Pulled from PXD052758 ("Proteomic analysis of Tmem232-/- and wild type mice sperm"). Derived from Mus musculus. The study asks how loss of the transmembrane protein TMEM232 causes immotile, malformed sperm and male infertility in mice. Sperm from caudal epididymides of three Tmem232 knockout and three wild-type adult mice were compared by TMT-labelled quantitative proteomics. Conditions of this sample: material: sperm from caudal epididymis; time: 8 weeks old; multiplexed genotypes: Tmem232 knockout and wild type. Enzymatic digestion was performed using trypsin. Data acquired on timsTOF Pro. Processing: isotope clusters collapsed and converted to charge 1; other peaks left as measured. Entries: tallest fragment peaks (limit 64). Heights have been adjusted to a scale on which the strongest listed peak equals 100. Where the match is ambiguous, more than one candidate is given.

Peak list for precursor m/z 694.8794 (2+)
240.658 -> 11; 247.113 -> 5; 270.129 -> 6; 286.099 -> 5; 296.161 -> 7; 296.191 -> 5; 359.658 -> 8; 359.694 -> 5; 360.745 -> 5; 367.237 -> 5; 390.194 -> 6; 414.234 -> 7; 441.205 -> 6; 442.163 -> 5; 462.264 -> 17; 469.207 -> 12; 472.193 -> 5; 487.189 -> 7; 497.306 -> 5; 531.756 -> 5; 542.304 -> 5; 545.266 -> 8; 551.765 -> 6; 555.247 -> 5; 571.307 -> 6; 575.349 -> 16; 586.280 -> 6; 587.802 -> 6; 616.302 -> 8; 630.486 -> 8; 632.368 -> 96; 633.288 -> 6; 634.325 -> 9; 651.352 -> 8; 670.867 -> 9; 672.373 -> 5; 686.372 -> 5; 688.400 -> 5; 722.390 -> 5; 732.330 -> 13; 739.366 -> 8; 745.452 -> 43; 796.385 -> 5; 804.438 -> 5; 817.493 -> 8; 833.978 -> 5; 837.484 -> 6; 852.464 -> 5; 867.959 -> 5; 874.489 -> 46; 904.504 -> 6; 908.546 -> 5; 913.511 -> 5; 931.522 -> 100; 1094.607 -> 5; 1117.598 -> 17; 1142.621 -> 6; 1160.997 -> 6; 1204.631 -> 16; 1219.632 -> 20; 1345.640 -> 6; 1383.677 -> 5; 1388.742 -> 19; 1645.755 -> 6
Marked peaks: 462.26 = y4, 575.35 = y5 +I, 632.37 = y6 +G, 745.45 = y7 +L, 874.49 = y8 +E, 931.52 = y9 +G, 1117.60 = y10 +W, 1204.63 = y11 +S, 913.51 = y9-H2O, 739.37 = b7-H2O, 796.39 = b8-H2O, 686.37 = precursor-NH3 2+, 1388.74 = precursor
Shortlist:
#1 ALSWGELGISLSR	99%
Molecular formula: C62H101N17O19 | Monoisotopic mass: 1387.7460 Da | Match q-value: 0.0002 | Source protein: IQ domain-containing protein N (Iqcn, A0A1D5RMD1) | Organism: Mus musculus | Precursor neutral mass: 1387.744 Da